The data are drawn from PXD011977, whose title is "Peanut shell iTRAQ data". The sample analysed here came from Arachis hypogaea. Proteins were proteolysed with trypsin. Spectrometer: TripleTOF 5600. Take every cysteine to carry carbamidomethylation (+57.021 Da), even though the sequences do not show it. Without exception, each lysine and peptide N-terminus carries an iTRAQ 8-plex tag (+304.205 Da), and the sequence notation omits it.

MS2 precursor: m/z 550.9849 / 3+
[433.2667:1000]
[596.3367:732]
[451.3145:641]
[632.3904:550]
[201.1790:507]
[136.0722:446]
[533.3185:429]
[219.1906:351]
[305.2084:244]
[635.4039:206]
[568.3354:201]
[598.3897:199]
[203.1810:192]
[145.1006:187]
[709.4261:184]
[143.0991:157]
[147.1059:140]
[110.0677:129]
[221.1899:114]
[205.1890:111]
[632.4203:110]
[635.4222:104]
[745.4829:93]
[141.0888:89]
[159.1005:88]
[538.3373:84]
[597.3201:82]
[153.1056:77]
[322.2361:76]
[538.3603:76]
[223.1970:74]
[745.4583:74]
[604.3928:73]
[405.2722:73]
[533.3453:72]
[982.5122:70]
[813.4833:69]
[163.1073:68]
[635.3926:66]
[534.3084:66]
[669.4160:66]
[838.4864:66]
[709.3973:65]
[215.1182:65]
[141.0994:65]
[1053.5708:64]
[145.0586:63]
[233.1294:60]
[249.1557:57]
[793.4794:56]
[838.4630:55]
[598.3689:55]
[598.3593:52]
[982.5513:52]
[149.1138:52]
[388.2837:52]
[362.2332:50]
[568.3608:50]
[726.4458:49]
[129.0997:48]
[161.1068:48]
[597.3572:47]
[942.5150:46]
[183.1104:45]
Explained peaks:
* 451.3145 = y_1 +K
* 598.3897 = y_2 +F
* 669.4160 = y_3 +A
* 726.4458 = y_4 +G
* 813.4833 = y_5 +S
* 942.5150 = y_6 +E
* 433.2667 = b_1 +Q
* 596.3367 = b_2 +Y
* 709.4261 = b_3 +I
* 838.4630 = b_4 +E
* 982.5122 = b_6 +SG
* 1053.5708 = b_7 +A
* 405.2722 = a_1
* 568.3354 = a_2
Peptide: QYIESGAFK, probability 0.99
Modifications: only the fixed ones
Calculated monoisotopic mass: 1649.9238 Da
Matched intensity: 36%
Cleavages seen: 8 of 8
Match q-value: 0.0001
Observed mass: 1649.933 Da